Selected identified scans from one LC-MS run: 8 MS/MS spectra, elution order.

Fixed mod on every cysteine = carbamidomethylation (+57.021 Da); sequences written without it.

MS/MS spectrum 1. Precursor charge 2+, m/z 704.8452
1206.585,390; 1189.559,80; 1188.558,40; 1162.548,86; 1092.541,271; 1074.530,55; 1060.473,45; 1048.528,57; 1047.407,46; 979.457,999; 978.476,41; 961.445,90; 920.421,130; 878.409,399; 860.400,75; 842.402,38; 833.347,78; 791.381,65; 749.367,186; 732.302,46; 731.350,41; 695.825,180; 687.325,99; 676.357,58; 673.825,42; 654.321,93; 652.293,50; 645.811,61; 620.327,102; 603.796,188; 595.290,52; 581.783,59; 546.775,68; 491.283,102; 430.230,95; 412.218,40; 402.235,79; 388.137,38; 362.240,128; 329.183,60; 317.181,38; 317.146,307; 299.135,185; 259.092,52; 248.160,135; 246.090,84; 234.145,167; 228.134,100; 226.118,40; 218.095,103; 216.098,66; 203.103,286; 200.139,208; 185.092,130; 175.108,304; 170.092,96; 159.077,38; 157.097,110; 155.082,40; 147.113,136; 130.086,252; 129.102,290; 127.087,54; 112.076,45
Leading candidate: TTNLTEEEEKSK (secure)
Backbone bonds with an ion: 11 of 11
Source protein: Myosin-9 (MYH9, P35579)
Position in protein: 1005-1016
What each peak is: 129.10 y_1-H2O | 130.09 y_1-NH3 | 147.11 y_1 | 175.11 a_2 | 185.09 b_2-H2O | 200.14 NL-CO internal | 203.10 b_2 | 216.10 TN internal | 228.13 NL internal | 234.15 y_2 | 259.09 EE internal | 299.14 b_3-H2O | 317.15 b_3 | 329.18 TNL internal | 362.24 y_3 | 388.14 EEE internal | 402.24 a_4 | 412.22 b_4-H2O | 430.23 b_4 | 491.28 y_4 | 546.78 y_9^2 | 603.80 y_10^2 | 620.33 y_5 | 645.81 y_11-NH3^2 | 654.32 y_11^2 | 749.37 y_6 | 860.40 y_7-H2O | 878.41 y_7 | 961.45 y_8-H2O | 979.46 y_8 | 1074.53 y_9-H2O | 1092.54 y_9 | 1189.56 y_10-NH3 | 1206.59 y_10

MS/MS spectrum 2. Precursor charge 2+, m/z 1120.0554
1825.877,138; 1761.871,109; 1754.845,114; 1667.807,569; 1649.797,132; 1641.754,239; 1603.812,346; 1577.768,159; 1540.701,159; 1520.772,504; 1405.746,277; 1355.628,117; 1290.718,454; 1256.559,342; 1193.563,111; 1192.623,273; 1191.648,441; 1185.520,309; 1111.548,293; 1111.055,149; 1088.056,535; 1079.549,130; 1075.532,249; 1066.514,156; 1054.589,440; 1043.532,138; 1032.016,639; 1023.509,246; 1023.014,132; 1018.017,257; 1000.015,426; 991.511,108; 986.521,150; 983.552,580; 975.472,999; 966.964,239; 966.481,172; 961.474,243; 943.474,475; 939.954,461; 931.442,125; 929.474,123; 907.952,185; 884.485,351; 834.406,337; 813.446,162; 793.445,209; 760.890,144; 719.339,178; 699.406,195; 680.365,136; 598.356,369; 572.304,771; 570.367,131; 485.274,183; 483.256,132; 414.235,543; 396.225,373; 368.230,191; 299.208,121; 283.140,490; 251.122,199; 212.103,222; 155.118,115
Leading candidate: KVADALTNAVAHVDDM[Oxidation]PNALSA (secure)
Backbone bonds with an ion: 18 of 21
Source protein: Hemoglobin subunit alpha (HBA1, P69905)
Position in protein: 62-83
What each peak is: 212.10 PN internal | 283.14 PNA internal | 299.21 b_3 | 396.23 b_4-H2O | 414.24 b_4 | 483.26 PNALS internal | 485.27 b_5 | 572.30 y_6 | 598.36 b_6 | 699.41 b_7 | 719.34 y_7 | 760.89 b_15^2 | 813.45 b_8 | 834.41 b_16^2 | 884.49 b_9 | 931.44 b_18-NH3^2 | 939.95 b_18^2 | 966.96 b_19-NH3^2 | 975.47 b_19^2 | 983.55 b_10 | 1023.01 b_20-H2O^2 | 1023.51 b_20-NH3^2 | 1032.02 b_20^2 | 1054.59 b_11 | 1075.53 b_21^2 | 1088.06 parent-CH4SO^2 | 1111.06 parent-H2O^2 | 1111.55 parent-NH3^2 | 1185.52 y_11 | 1191.65 b_12 | 1256.56 y_12 | 1290.72 b_13 | 1355.63 y_13 | 1405.75 b_14 | 1520.77 b_15 | 1540.70 y_15 | 1603.81 b_16-CH4SO | 1641.75 y_16 | 1649.80 b_16-H2O | 1667.81 b_16 | 1754.85 y_17 | 1761.87 y_18-CH4SO | 1825.88 y_18

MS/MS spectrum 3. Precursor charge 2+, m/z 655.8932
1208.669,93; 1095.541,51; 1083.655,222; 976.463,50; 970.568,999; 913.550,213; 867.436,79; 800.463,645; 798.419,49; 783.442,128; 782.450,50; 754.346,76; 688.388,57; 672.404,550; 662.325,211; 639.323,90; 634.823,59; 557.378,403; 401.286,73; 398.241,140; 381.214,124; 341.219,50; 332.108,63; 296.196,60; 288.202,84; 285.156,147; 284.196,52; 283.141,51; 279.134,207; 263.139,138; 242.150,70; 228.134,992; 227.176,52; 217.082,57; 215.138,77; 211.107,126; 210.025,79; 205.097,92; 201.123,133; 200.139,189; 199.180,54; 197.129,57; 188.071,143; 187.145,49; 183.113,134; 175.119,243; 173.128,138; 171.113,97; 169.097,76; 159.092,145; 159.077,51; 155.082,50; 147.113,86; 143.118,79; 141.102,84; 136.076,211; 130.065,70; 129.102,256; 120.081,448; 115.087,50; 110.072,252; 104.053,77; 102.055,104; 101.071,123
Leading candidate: LNIGLQN[Deamidated]GVLLR (secure)
Backbone bonds with an ion: 9 of 11
Source protein: Splicing factor 3B subunit 3 (SF3B3, Q15393)
Position in protein: 665-676
What each peak is: 101.07 imm. Q | 143.12 IG-CO internal | 171.11 IG internal | 175.12 y_1 | 199.18 LL-CO internal | 200.14 a_2 | 211.11 b_2-NH3 | 227.18 LL internal | 228.13 b_2 | 242.15 LQ internal | 284.20 IGL internal | 285.16 NIG internal | 288.20 y_2 | 341.22 b_3 | 381.21 b_4-NH3 | 398.24 b_4 | 401.29 y_3 | 557.38 y_5 | 672.40 y_6 | 783.44 y_7-NH3 | 800.46 y_7 | 913.55 y_8 | 970.57 y_9 | 1083.66 y_10

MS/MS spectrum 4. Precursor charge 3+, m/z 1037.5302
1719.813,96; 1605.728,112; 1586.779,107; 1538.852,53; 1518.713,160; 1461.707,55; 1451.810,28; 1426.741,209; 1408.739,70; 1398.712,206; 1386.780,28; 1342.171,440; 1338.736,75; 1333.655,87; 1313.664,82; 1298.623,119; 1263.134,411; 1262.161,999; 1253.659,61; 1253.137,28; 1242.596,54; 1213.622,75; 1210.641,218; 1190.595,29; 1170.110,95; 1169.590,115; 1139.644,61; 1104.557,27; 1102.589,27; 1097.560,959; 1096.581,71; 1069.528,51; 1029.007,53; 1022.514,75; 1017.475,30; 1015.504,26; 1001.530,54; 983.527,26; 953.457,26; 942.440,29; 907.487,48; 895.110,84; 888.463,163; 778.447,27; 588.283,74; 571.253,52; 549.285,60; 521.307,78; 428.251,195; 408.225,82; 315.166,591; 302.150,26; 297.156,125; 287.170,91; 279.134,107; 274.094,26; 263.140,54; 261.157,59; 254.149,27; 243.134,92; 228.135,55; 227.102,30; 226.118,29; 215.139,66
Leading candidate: NSLLCPSGGEVSEELSLKLPPNVVEESAR (probable)
Backbone bonds with an ion: 11 of 28
Source protein: Alpha-2-macroglobulin (A2M, P01023)
Position in protein: 917-945
What each peak is: 215.14 EL-CO internal | 243.13 EL internal | 287.17 a_3 | 297.16 b_3-H2O | 315.17 b_3 | 408.23 PPNV internal | 428.25 b_4 | 549.29 y_10^2 | 571.25 b_5-NH3 | 588.28 b_5 | 1097.56 y_10 | 1104.56 b_21^2 | 1170.11 y_22^2 | 1210.64 y_11 | 1213.62 y_23^2 | 1253.14 y_24-H2O^2 | 1262.16 y_24^2 | 1333.66 y_25-NH3^2 | 1338.74 y_12 | 1342.17 y_25^2 | 1398.71 y_26^2 | 1451.81 y_13 | 1538.85 y_14

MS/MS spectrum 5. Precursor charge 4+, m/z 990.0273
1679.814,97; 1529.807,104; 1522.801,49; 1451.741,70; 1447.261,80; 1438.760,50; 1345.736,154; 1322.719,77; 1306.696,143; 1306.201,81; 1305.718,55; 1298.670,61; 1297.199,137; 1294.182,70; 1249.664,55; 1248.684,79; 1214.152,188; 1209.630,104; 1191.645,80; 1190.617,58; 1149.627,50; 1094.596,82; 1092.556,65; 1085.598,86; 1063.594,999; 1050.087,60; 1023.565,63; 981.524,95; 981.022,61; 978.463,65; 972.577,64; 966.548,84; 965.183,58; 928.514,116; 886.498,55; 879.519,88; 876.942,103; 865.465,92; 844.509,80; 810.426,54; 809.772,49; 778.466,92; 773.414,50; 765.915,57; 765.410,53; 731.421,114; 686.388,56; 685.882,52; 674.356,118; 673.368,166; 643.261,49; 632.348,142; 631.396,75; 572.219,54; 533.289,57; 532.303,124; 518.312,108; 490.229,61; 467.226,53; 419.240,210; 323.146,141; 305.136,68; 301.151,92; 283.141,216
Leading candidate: HGQPLVVLQGNNIILEHHVAQEPSPGQPSTFIVPFR with an M+1 precursor (probable)
Backbone bonds with an ion: 21 of 35
Source protein: Basement membrane-specific heparan sulfate proteoglycan core protein (HSPG2, P98160)
Position in protein: 1025-1060
What each peak is: 283.14 GQP internal | 305.14 b_3-H2O | 323.15 b_3 | 419.24 y_3 | 467.23 PSPGQ internal | 518.31 y_4 | 532.30 y_9^2 | 533.29 b_5 | 631.40 y_5 | 632.35 b_6 | 673.37 y_12^2 | 685.88 b_13^2 | 686.39 b_13^2 iso1 | 731.42 b_7 | 765.41 y_14^2 | 765.92 y_14^2 iso1 | 778.47 y_6 | 809.77 b_22^3 | 844.51 b_8 | 879.52 y_7 | 965.18 b_27^3 | 966.55 y_8 | 972.58 b_9 | 1050.09 b_19^2 | 1063.59 y_9 | 1085.60 b_20^2 | 1149.63 b_21^2 | 1191.65 y_10 | 1214.15 b_22^2 | 1248.68 y_11 | 1297.20 b_24-H2O^2 | 1306.20 b_24^2 | 1306.70 b_24^2 iso1 | 1345.74 y_12 | 1438.76 b_27-NH3^2 | 1447.26 b_27^2 | 1529.81 y_14

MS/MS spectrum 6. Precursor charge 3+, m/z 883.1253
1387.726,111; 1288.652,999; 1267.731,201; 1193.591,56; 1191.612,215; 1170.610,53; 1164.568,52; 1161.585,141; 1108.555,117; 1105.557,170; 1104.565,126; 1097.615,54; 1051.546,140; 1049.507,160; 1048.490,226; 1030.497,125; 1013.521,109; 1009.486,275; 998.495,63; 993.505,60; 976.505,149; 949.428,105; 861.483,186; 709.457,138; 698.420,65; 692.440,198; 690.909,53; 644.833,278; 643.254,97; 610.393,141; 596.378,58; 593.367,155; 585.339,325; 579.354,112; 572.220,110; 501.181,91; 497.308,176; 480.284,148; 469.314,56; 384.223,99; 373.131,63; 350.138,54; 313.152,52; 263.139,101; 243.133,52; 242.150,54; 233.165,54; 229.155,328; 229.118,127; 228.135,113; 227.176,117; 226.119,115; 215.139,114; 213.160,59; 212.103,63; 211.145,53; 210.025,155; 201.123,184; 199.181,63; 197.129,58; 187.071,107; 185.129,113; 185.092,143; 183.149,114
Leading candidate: AIDDTGTFQVIVVPSGADYIPALER (secure)
Backbone bonds with an ion: 12 of 24
Source protein: Collagen alpha-6(VI) chain (COL6A6, A6NMZ7)
Position in protein: 1911-1935
What each peak is: 185.13 b_2 | 313.15 PSGA internal | 350.14 ADY internal | 585.34 y_5 | 644.83 y_12^2 | 698.42 y_6 | 861.48 y_7 | 949.43 b_9 | 976.51 y_8 | 1030.50 b_10-H2O | 1048.49 b_10 | 1104.57 y_10 | 1161.59 b_11 | 1191.61 y_11 | 1288.65 y_12 | 1387.73 y_13

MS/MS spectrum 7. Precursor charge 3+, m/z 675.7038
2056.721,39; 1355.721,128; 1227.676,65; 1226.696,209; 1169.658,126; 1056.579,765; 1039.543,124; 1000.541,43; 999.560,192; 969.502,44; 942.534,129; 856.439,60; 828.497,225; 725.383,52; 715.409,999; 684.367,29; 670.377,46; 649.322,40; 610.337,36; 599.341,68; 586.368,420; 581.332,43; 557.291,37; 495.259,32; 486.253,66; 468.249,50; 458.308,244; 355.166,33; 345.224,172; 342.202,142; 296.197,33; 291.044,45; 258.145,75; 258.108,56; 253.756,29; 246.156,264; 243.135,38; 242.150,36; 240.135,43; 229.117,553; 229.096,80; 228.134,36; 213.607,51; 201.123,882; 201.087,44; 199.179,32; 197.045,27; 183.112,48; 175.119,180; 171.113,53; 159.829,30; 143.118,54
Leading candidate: DLLSGLAEGLGGNIEQLVAR (secure)
Backbone bonds with an ion: 17 of 19
Source protein: Transportin-1 (TNPO1, Q92973)
Position in protein: 654-673
What each peak is: 143.12 GL-CO internal | 171.11 GL internal | 175.12 y_1 | 201.09 AE internal | 201.12 a_2 | 228.13 NI internal | 229.12 b_2 | 240.14 LSG-H2O internal | 242.15 QL internal | 243.14 IE internal | 246.16 y_2 | 258.11 EQ internal | 258.15 LSG internal | 342.20 b_3 | 345.22 y_3 | 458.31 y_4 | 468.25 b_5-H2O | 486.25 b_5 | 581.33 b_6-H2O | 586.37 y_5 | 599.34 b_6 | 670.38 b_7 | 715.41 y_6 | 828.50 y_7 | 856.44 b_9 | 942.53 y_8 | 999.56 y_9 | 1039.54 y_10-NH3 | 1056.58 y_10 | 1169.66 y_11 | 1226.70 y_12 | 1355.72 y_13

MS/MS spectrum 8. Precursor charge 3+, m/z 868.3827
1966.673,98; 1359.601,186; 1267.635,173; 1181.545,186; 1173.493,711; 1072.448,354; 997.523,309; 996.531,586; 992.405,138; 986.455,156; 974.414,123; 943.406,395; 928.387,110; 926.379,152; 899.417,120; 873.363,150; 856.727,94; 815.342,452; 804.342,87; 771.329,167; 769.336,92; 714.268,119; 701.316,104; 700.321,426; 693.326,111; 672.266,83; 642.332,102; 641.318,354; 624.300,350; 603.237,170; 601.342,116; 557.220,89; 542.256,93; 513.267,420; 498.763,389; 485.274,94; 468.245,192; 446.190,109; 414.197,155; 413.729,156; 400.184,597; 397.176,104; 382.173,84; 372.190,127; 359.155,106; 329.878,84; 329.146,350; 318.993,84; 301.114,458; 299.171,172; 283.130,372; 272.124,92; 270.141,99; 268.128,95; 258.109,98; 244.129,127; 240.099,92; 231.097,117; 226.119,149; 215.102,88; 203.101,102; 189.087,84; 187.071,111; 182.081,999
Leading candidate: VDNALQSGNSQESVTEQDSKDSTY with an M+1 precursor (probable)
Backbone bonds with an ion: 15 of 23
What each peak is: 182.08 y_1 | 189.09 ST internal | 215.10 b_2 | 231.10 TE internal | 240.10 QE-H2O internal | 244.13 KD internal | 258.11 QE internal | 283.13 y_2 | 299.17 NAL internal | 301.11 DNA internal | 329.15 b_3 | 359.16 TEQ internal | 372.19 a_4 | 382.17 b_4-H2O | 400.18 b_4 | 414.20 DNAL internal | 446.19 DSKD internal | 485.27 a_5 | 513.27 b_5 | 624.30 b_6-NH3 | 641.32 b_6 | 700.32 y_6 | 815.34 y_7 | 899.42 b_9 | 926.38 y_8-NH3 | 943.41 y_8 | 986.46 b_10 | 1072.45 y_9 | 1173.49 y_10 | 1359.60 y_12

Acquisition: organism=Homo sapiens. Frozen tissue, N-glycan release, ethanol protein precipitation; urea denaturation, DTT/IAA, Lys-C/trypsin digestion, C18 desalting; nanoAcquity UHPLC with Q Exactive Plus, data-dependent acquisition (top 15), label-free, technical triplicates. Conditions of this sample: material: lung tissue; clinical group: adjacent non-malignant lung tissue; method: nanoLC-MS/MS, Q Exactive Plus, data-dependent, label-free. Fragmented using HCD.